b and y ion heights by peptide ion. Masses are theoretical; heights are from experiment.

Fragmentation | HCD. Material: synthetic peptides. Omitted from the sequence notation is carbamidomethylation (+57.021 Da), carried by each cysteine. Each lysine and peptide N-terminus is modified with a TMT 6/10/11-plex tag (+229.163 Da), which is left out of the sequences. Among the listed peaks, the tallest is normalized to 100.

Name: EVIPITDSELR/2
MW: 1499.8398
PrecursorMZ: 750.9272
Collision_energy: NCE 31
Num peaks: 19
175.119 21 y1
288.203 49 y2
359.213 33 b1
458.281 58 b2
504.278 69 y4
571.365 100 b3
619.305 3 y5
668.418 2 b4
720.352 5 y6
781.502 13 b5
833.436 2 y7
882.550 4 b6
930.489 79 y8
997.577 36 b7
1043.573 20 y9
1084.609 3 b8
1142.642 21 y10
1213.651 26 b9
1326.735 7 b10

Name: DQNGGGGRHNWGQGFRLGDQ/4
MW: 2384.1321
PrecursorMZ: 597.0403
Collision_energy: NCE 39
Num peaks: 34
147.076 32 y1
262.103 7 y2
319.125 2 y3
345.197 83 b1
370.186 5 b9+++
432.209 5 y4
470.227 4 b11+++
473.256 100 b2
486.246 30 b8++
489.244 8 y9++
524.259 2 y13+++
531.920 2 b13+++
554.776 31 b9++
581.280 6 y16+++
587.299 16 b3
588.310 13 y5
611.797 53 b10++
644.320 8 b4
651.984 3 b16+++
701.342 3 b5
704.837 4 b11++
733.348 19 b12++
735.378 12 y6
747.028 10 b19+++
758.363 8 b6
792.400 52 y7
797.377 4 b13++
814.395 9 y14++
815.385 9 b7
842.906 5 y15++
871.417 12 y16++
899.928 9 y17++
920.458 14 y8
977.480 28 y9

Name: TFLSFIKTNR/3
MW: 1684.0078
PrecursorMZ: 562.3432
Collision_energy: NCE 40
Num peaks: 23
175.119 80 y1
289.162 13 y2
331.218 50 b1
374.237 6 y4++
390.210 17 y3
430.779 6 y5++
478.286 68 b2
504.314 7 y6++
547.830 17 y7++
591.370 55 b3
604.372 17 y8++
648.410 32 b7++
677.906 32 y9++
678.402 100 b4
698.934 8 b8++
747.467 18 y4
755.955 37 b9++
825.471 37 b5
860.552 13 y5
938.555 24 b6
1007.620 13 y6
1094.652 32 y7
1207.736 12 y8

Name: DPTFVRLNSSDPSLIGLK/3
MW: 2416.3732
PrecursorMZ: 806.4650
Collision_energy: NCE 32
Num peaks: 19
345.197 19 b1
376.276 6 y1
473.271 2 b6++
478.821 1 y7++
489.360 2 y2
546.381 12 y3
586.835 1 b8++
659.465 5 y4
690.366 1 b4
731.380 100 b11++
772.549 2 y5
789.434 2 b5
823.423 2 b13++
879.965 3 b14++
936.507 3 b15++
956.634 33 y7
965.018 2 b16++
1021.560 1 b17++
1037.099 13 y17++